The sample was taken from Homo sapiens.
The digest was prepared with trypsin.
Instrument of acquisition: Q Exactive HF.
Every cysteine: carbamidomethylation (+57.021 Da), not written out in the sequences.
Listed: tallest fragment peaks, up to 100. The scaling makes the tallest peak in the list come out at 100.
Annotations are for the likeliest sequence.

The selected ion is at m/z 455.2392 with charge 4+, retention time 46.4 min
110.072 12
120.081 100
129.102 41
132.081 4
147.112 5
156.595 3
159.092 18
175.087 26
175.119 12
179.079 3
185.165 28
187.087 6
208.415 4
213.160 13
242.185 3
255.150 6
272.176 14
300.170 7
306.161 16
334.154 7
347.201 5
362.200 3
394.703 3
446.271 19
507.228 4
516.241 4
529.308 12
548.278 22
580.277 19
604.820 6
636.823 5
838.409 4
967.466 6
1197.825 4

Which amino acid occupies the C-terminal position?
The residue is arginine (R).

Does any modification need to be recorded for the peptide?
Yes. Modification list: oxidation on M11.

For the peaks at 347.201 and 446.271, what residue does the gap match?
With a residue mass of 99.068, valine (V) matches the gap of 99.070.

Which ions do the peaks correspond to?
175.12 y1 +R
347.20 y3 +TA
446.27 y4 +V
580.28 y10 2+
636.82 y11 2+ +I
334.15 b2 +FW
529.31 y5-CH4SO
507.23 y9-H2O 2+
548.28 y10-CH4SO 2+
604.82 y11-CH4SO 2+
306.16 a2
185.17 internal-LV-CO
213.16 internal-LV
242.19 internal-IK
272.18 internal-WL-CO
300.17 internal-WL
110.07 immonium H
120.08 immonium F
159.09 immonium W

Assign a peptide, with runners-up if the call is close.
  FWLVIKEDGHM[Oxidation]VTAR (near certain)

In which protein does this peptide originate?
Mitochondrial amidoxime reducing component 2 (MTARC2, Q969Z3), residues 92 to 106.

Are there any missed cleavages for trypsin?
The enzyme failed to cut after K6, giving a count of 1.